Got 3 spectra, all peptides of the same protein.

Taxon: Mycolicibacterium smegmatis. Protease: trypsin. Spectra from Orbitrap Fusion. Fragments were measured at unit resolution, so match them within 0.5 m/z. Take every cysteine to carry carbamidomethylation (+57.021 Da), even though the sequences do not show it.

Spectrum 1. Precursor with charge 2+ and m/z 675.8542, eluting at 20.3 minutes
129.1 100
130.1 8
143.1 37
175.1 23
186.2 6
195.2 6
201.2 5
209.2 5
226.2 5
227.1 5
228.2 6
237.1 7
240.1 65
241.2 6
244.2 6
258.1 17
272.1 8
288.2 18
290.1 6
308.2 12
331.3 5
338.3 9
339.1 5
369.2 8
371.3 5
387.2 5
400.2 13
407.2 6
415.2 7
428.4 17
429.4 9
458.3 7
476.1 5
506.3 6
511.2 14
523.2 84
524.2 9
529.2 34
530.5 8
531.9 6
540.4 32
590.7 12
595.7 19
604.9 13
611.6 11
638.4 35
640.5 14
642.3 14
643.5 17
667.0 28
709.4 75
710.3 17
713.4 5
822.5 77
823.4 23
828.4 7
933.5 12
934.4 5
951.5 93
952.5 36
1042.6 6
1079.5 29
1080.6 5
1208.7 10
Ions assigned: 175.1 -> y1 +R | 338.3 -> y2 +Y | 523.2 -> y4 +GK | 638.4 -> y5 +D | 709.4 -> y6 +A | 822.5 -> y7 +I | 951.5 -> y8 +E | 1079.5 -> y9 +K | 540.4 -> y9^2 | 1208.7 -> y10 +E | 604.9 -> y10^2 | 640.5 -> y11^2 +A | 143.1 -> b2 +AA | 272.1 -> b3 +E | 400.2 -> b4 +K | 529.2 -> b5 +E | 642.3 -> b6 +I | 713.4 -> b7 +A | 828.4 -> b8 +D | 506.3 -> y4-NH3 | 933.5 -> y8-H2O | 511.2 -> b5-H2O | 244.2 -> a3 | 667.0 -> prec-H2O^2 | 524.2 -> y4 isotope | 710.3 -> y6 isotope | 823.4 -> y7 isotope | 952.5 -> y8 isotope | 1080.6 -> y9 isotope
Putative peptide: AAEKEIADGKYR
Confidence: very strong

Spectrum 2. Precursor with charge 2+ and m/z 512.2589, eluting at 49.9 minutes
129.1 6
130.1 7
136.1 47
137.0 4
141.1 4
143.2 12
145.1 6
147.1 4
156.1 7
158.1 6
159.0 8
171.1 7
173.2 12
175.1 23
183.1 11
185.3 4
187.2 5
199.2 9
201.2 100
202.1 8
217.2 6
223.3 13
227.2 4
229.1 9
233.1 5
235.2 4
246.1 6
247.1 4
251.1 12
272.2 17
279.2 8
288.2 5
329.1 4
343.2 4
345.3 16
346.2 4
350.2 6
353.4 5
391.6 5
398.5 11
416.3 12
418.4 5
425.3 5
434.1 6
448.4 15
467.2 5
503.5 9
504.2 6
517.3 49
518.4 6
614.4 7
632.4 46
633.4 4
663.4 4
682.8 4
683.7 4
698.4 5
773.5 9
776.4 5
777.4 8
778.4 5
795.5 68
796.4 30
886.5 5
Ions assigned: 175.1 -> y1 +R | 288.2 -> y2 +I | 345.3 -> y3 +G | 416.3 -> y4 +A | 517.3 -> y5 +T | 632.4 -> y6 +D | 795.5 -> y7 +Y | 398.5 -> y7^2 | 229.1 -> b2 +DL | 158.1 -> y1-NH3 | 614.4 -> y6-H2O | 777.4 -> y7-H2O | 201.2 -> a2 | 503.5 -> prec-H2O^2 | 136.1 -> immonium Y | 518.4 -> y5 isotope | 633.4 -> y6 isotope | 796.4 -> y7 isotope
Putative peptide: DLYDTAGIR
Confidence: very strong

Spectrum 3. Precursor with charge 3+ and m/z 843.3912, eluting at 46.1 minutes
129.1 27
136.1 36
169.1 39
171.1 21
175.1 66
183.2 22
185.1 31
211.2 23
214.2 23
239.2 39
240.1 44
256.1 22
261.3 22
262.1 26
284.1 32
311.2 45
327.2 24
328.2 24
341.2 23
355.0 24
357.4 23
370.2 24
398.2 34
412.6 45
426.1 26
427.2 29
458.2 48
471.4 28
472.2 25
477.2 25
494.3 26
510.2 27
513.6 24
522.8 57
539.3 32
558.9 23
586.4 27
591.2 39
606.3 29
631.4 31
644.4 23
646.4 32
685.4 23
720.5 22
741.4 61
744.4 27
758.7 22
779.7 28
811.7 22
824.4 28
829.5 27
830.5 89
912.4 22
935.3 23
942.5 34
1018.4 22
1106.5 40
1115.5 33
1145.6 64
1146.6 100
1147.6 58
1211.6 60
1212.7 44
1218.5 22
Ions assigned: 175.1 -> y1 +R | 458.2 -> y4 +APD | 644.4 -> y5 +W | 741.4 -> y6 +P | 912.4 -> y8 +GN | 1211.6 -> y11 +PTT | 1145.6 -> y21^2 | 239.2 -> b2 +TH | 477.2 -> b4 +TH | 824.4 -> b7 +EFA | 494.3 -> b8^2 +Y | 522.8 -> b9^2 +G | 1115.5 -> b10 +A | 758.7 -> b14^2 | 370.2 -> y3-NH3 | 211.2 -> a2 | 606.3 -> b5 or y11^2 | 136.1 -> immonium Y | 1212.7 -> y11 isotope
Putative peptide: THTHEFAYGATTPTTGNPWAPDR
Confidence: very strong

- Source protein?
  Amidase (amiD, I7FF89).

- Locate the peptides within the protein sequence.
  AAEKEIADGKYR (57-68), DLYDTAGIR (80-88), THTHEFAYGATTPTTGNPWAPDR (122-144).

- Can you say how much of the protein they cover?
  44 of 468 residues; coverage 9%.